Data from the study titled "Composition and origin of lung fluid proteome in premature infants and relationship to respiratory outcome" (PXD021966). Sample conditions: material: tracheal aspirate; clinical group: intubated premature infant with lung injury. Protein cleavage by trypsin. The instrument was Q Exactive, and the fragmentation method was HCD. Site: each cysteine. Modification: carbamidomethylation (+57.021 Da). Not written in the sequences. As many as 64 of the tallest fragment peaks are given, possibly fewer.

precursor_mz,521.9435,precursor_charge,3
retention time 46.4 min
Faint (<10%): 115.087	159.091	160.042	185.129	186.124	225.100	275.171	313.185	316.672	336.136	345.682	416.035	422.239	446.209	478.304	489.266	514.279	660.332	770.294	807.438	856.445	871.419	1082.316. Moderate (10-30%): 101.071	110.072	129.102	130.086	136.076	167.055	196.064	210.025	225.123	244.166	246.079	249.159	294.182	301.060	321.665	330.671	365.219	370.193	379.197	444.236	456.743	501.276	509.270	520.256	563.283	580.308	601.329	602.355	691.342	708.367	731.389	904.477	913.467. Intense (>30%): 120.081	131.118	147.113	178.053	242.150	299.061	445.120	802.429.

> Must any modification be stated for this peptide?
No, there is none to report.

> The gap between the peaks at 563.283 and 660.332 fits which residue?
Peak-to-peak difference 97.049; matches proline (P), residue mass 97.053.

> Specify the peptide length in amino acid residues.
Number of residues: 14.

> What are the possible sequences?
GKEFTPPVQAAYQK
Confidence in the match: 99%

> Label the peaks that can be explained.
147.11 = y1, 275.17 = y2, 509.27 = y4, 580.31 = y5, 708.37 = y6, 807.44 = y7, 904.48 = y8, 501.28 = y9++, 186.12 = b2, 563.28 = b5, 660.33 = b6, 330.67 = b6++, 379.20 = b7++, 856.45 = b8, 129.10 = y1-H2O, 130.09 = y1-NH3, 691.34 = y6-NH3, 444.24 = y8-NH3++, 321.67 = b6-H2O++, 370.19 = b7-H2O++, 294.18 = int. PPV, 422.24 = int. PPVQ, 101.07 = imm Q, 120.08 = imm F, 136.08 = imm Y

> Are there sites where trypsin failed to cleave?
1 skipped, after K2.

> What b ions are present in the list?
b2, b5, b6, b7 and b8.

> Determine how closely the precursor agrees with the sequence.
Compared with the calculated m/z (521.9437), the error amounts to -0.4 ppm.

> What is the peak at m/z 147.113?
m/z 147.113 is labelled y1, which refers to the last residue (K), charge 1+.